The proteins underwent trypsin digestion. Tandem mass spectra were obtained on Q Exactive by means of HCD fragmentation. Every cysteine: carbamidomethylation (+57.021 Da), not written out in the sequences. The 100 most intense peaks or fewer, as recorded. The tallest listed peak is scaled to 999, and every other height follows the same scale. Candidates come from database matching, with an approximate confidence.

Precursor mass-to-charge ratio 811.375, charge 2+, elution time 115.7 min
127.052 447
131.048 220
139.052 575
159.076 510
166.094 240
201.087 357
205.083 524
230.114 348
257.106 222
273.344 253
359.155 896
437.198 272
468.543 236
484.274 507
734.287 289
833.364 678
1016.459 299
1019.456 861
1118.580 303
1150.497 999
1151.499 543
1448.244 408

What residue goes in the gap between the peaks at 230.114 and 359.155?
It works out to 129.041, which fits glutamate (E) (residue mass 129.043).

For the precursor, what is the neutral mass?
Take the m/z, subtract 1.00728, multiply what remains by 2, and you get 1620.735 Da.

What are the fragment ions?
  734.287 y6
  833.364 y7 +V
  1019.456 y9 +SV
  1150.497 y10 +M
  159.076 b2 +TG
  230.114 b3 +A
  359.155 b4 +E
  201.087 internal AE
  1151.499 y10 M+1

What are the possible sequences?
TGAEIMSVVNDDENK, probability 0.99

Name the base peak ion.
That's y10 at m/z 1150.497, in other words the last 10 residues (MSVVNDDENK), charge 1+.

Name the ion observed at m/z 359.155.
The identity of the m/z 359.155 peak is b4: the first 4 residues (TGAE), charge 1+.

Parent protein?
Peptidase M16C associated domain-containing protein (LOC112282483, A0A2K1KI97), residues 132 to 146.

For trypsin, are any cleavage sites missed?
None.